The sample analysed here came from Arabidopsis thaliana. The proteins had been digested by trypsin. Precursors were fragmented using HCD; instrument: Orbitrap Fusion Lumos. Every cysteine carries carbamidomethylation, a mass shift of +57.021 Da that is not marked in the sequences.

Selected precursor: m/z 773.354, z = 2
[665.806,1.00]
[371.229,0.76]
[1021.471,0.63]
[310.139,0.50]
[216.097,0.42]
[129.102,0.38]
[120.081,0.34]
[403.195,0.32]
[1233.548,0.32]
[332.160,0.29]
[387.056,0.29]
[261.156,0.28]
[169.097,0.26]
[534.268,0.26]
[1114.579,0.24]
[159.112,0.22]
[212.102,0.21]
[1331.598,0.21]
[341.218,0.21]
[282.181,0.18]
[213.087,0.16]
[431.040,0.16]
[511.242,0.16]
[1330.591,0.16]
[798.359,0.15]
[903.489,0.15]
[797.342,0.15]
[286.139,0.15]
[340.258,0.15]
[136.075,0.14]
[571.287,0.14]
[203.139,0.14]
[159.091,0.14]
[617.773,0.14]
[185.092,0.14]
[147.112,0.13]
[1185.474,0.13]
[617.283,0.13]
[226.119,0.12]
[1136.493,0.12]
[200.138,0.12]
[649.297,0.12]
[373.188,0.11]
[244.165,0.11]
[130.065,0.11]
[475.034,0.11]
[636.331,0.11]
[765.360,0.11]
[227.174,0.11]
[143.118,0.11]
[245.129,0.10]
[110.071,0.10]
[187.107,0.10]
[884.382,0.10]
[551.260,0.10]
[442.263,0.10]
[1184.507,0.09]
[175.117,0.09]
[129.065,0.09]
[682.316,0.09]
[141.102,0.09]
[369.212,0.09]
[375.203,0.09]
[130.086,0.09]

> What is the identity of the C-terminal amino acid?
Lysine, K.

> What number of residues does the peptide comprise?
13 residues in total.

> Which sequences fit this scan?
TNPPDPFQDSWNK
Estimated confidence: 99%

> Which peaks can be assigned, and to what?
y11^2+ at 665.81, y8 at 1021.47, internal-PPD at 310.14, b2 at 216.10, y1-H2O at 129.10, immonium F at 120.08, y10 at 1233.55, y2 at 261.16, y4 at 534.27, y11 isotope at 1331.60, y8^2+ at 511.24, y11 at 1330.59, immonium W at 159.09, y1 at 147.11, y10^2+ at 617.28, y9 at 1136.49, y5 at 649.30, internal-PFQ at 373.19, internal-PPDPFQ at 682.32, y1-NH3 at 130.09

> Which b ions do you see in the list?
b2.